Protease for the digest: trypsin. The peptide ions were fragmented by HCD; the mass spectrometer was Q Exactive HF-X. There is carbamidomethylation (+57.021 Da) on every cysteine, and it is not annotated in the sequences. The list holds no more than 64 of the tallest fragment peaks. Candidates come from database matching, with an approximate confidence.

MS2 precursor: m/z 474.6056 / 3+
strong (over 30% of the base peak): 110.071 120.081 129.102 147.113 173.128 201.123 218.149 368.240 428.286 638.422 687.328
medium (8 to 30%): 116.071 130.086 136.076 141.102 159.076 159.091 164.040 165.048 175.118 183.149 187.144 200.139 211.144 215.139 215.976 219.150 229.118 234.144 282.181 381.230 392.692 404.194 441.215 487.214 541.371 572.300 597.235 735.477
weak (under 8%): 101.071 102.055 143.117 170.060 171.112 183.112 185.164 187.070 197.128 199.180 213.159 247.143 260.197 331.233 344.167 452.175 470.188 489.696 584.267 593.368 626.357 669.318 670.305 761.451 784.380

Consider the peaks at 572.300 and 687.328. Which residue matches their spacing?
Taking the difference yields 115.028, in agreement with aspartate (D), residue mass 115.027.

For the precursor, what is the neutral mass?
It comes to 1420.795 Da, via (m/z − 1.00728) × 3.

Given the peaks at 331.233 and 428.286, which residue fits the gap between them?
The spacing comes out at 97.053. That corresponds to proline (P), residue mass 97.053.

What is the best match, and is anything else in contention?
SLKENDPPIPLAK, 99%

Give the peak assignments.
102.055 is immonium E, 129.102 is y1-H2O, 130.086 is y1-NH3, 147.113 is y1, 173.128 is a2, 183.112 is b2-H2O, 183.149 is internal-PI-CO, 200.139 is y2-H2O, 201.123 is b2, 211.144 is internal-PI, 218.149 is y2, 282.181 is internal-PLA, 331.233 is y3, 344.167 is b6++, 368.240 is y7++, 392.692 is b7++, 428.286 is y4, 487.214 is internal-KEND, 541.371 is y5, 572.300 is b5, 638.422 is y6, 669.318 is b6-H2O, 670.305 is b6-NH3, 687.328 is b6, 735.477 is y7, 784.380 is b7

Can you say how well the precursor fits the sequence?
The m/z should be 474.6048 in theory, so the error is +1.7 ppm.

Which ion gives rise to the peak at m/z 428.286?
Ion: y4. m/z: 428.286. Corresponds to the last 4 residues (PLAK), charge 1+.